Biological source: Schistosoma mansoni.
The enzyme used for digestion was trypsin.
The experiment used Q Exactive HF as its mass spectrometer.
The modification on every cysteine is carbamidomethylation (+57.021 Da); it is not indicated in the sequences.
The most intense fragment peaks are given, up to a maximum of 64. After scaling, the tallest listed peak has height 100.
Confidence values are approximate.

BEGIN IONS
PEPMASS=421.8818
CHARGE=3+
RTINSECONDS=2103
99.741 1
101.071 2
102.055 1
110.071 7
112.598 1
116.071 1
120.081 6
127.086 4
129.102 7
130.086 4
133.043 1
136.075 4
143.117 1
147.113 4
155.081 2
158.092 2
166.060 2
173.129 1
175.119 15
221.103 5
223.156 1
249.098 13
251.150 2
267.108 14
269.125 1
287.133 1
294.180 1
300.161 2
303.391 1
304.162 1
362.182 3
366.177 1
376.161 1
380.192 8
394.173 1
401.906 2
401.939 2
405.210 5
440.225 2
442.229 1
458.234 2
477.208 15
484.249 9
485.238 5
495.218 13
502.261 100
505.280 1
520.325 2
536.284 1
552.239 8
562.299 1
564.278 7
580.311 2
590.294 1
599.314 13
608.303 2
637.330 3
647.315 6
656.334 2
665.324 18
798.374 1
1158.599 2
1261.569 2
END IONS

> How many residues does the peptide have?
The peptide is 11 residues long.

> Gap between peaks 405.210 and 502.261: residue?
Observed 97.051, residue mass 97.053, matched to proline (P).

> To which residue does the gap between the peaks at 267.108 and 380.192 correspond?
The spacing comes out at 113.084. That corresponds to leucine or isoleucine (L/I), residue mass 113.084.

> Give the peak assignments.
y1 175.119 | y2 304.162 | y3 405.210 | y4 502.261 | y5 599.314 | y5²⁺ 300.161 | y6 656.334 | b2 267.108 | b3 380.192 | b4 495.218 | b5 608.303 | b6 665.324 | y1-NH3 158.092 | y2-NH3 287.133 | y4-H2O 484.249 | y4-NH3 485.238 | b2-H2O 249.098 | b3-H2O 362.182 | b4-H2O 477.208 | b5-H2O 590.294 | b6-H2O 647.315 | a1 102.055 | a5 580.311 | a6 637.330 | int GP-CO 127.086 | int GP 155.081 | int HL-CO 223.156 | int HL 251.150 | int HLD 366.177 | immonium H 110.071

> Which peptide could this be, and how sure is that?
EHLDIGPPTER [almost certain, 99%]

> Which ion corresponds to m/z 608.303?
Peak m/z 608.303 -> b5: the first 5 residues (EHLDI), charge 1+.

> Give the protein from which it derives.
Putative talin (G4V654), residues 572 to 582 (other genes whose proteins hold it: 2).

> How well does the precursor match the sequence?
Since the calculated m/z is 421.8824, the error works out to -1.5 ppm.

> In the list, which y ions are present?
y1, y2, y3, y4, y5 and y6.